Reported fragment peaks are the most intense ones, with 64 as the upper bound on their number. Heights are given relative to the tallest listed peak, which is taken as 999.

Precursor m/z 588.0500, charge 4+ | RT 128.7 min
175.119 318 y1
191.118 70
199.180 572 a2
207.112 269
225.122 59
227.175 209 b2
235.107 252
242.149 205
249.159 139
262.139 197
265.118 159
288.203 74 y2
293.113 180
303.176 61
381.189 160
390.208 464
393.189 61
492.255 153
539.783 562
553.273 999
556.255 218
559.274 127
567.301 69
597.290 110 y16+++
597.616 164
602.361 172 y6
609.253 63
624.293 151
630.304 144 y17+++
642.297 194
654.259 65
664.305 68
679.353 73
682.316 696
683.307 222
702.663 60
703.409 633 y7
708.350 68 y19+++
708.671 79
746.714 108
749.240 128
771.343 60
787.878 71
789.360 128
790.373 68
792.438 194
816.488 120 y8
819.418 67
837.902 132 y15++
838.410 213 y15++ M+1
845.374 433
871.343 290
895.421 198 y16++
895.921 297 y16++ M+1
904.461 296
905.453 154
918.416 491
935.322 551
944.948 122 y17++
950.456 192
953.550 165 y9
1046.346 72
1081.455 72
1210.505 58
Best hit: LLYAVN(deam)THC(cam)HADHITGSGLLR - firm, 99%
Modifications: deamidation on N6 and carbamidomethylation on C9
Formula: C102H161N31O31S
Share of listed intensity explained: 27%
Species: Homo sapiens

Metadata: Species: Homo sapiens. Experimental condition: strain: LoVo. The proteins had been digested by trypsin. The data were collected using HCD fragmentation.